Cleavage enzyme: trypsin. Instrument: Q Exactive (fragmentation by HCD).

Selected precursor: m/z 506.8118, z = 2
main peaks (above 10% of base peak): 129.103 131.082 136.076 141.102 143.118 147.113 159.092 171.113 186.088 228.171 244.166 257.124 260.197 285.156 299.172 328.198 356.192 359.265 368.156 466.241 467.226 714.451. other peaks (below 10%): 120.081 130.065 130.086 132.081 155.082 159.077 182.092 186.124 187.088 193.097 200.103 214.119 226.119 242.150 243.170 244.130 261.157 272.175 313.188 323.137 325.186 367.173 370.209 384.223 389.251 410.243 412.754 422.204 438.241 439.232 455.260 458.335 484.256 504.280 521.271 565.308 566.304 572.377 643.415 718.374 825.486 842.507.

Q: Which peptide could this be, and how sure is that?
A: GLQAANVVKL (99%)

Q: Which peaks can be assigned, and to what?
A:
260.20: y2
359.27: y3
458.34: y4
572.38: y5
643.42: y6
714.45: y7
842.51: y8
171.11: b2
299.17: b3
370.21: b4
243.17: y2-17
825.49: y8-17
143.12: a2
257.12: int(AAN)
285.16: int(ANV)
313.19: int(LQA)
356.19: int(AANV)
384.22: int(LQAA)

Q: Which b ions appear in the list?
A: b2, b3 and b4.

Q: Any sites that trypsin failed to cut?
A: Number missed: 1, directly after K9.